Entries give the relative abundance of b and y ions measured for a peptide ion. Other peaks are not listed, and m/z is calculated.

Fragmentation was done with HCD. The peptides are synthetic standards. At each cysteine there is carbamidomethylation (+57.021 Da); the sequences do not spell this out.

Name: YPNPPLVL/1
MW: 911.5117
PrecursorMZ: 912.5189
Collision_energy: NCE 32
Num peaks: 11
231.17 20 y2+
261.12 60 b2+
375.17 80 b3+
441.31 70 y4+
472.22 50 b4+
538.36 999 y5+
569.27 20 b5+
652.40 20 y6+
682.36 70 b6+
749.46 40 y7+
781.42 80 b7+

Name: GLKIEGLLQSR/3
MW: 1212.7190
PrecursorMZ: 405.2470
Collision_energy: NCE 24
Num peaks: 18
171.11 40 b2+
175.12 50 y1+
195.61 30 y3++
252.15 180 y4++
262.15 230 y2+
299.21 20 b3+
356.22 10 b7++
390.21 999 y3+
412.29 40 b4+
503.29 619 y4+
522.31 120 y9++
541.33 170 b5+
598.36 360 b6+
616.38 20 y5+
673.40 40 y6+
711.44 380 b7+
802.44 20 y7+
824.52 20 b8+

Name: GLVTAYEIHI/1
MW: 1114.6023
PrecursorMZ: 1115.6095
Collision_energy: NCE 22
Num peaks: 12
269.16 370 y2+
382.24 270 y3+
442.27 60 b5+
511.29 210 y4+
605.33 80 b6+
674.35 130 y5+
734.37 509 b7+
745.39 100 y6+
846.44 100 y7+
847.46 709 b8+
945.50 60 y8+
984.51 999 b9+

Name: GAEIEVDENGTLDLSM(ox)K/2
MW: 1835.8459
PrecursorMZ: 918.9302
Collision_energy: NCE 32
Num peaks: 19
129.07 390 b2+
147.11 70 y1+
258.11 999 b3+
294.15 150 y2+
371.19 200 b4+
381.18 370 y3+
494.26 270 y4+
500.24 200 b5+
599.30 80 b6+
609.29 270 y5+
669.32 30 y12++
714.33 30 b7+
722.38 120 y6+
880.44 200 y8+
994.49 150 y9+
1123.53 130 y10+
1238.56 400 y11+
1337.63 200 y12+
1466.67 120 y13+